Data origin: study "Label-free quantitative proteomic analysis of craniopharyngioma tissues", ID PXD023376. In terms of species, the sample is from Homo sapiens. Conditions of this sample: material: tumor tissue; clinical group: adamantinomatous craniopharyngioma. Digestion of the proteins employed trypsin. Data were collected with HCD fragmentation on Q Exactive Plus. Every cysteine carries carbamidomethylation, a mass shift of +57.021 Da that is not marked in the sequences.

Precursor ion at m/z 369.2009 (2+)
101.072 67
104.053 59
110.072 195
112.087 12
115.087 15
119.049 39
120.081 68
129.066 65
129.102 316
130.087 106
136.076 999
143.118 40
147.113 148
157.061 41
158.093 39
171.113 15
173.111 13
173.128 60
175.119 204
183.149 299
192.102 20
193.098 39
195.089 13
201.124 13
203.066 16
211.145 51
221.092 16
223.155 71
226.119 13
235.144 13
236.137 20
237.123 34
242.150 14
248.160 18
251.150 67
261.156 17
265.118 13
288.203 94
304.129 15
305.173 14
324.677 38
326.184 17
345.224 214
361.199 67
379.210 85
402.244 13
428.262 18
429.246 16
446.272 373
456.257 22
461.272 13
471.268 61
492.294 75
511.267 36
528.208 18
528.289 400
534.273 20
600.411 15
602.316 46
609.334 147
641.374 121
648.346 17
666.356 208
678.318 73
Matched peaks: 175.119 y1+, 288.203 y2+, 345.224 y3+, 446.272 y4+, 609.334 y5+, 305.173 y5++, 666.356 y6+, 129.066 b2+, 158.093 y1-NH3+, 428.262 y4-H2O+, 429.246 y4-NH3+, 648.346 y6-H2O+, 324.677 y6-H2O++, 101.072 a2+, 143.118 int GL-CO, 171.113 int GL, 193.098 int GY-CO, 221.092 int GY, 237.123 int YT-CO, 265.118 int YT, 112.087 immonium R-NH3, 136.076 immonium Y
Proposed peptide: AGYTGLR
Estimated confidence: secure, 99%
Mass error: +0.6 ppm; Share of listed intensity explained: 49%; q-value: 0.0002; Source protein: Laminin subunit beta-2 (LAMB2, P55268); Precursor neutral mass: 736.387 Da; Order not shown by the fragments: none